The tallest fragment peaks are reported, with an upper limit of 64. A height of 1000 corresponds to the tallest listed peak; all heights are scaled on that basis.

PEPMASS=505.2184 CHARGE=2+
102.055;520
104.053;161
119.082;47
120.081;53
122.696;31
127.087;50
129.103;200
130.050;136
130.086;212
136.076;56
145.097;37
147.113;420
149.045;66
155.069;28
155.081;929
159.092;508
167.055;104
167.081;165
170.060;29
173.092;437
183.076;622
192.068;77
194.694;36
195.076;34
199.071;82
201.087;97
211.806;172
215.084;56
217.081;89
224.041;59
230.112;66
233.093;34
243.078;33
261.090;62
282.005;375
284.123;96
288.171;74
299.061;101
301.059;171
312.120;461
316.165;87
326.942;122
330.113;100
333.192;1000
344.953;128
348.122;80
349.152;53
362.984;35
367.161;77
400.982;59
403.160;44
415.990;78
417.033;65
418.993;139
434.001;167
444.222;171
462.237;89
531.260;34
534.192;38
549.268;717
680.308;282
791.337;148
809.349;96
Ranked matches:
* EAEMSEWK, high, 99%
Calculated monoisotopic mass: 1008.4222 Da; Precursor error: +0.0 ppm; Matched intensity: 63%; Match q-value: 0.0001; Protein: CTP synthase (pyrG, P13242); Taxon: Bacillus subtilis; Neutral mass: 1008.422 Da
Matched peaks: y(1)+ +K (147.113), y(2)+ +W (333.192), y(3)+ +E (462.237), y(4)+ +S (549.268), y(5)+ +M (680.308), y(6)+ +E (809.349), b(2)+ +EA (201.087), y(1)-H2O+ (129.103), y(1)-NH3+ (130.086), y(2)-NH3+ (316.165), y(3)-H2O+ (444.222), y(4)-H2O+ (531.260), y(6)-H2O+ (791.337), b(2)-H2O+ (183.076), b(3)-H2O+ (312.120), a(1)+ (102.055), a(2)+ (173.092), internal SE-H2O (199.071), internal SE (217.081), internal EM-H2O (243.078), internal EM (261.090), internal EMS-H2O (330.113), internal EMS (348.122), internal SEW (403.160), imm M (104.053), imm W (159.092)

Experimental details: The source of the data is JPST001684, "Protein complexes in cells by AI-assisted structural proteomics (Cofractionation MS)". Taxonomy: Bacillus subtilis subsp. subtilis str. 168. The sample: strain: 168. The enzyme used for digestion was trypsin. The data come from Q Exactive.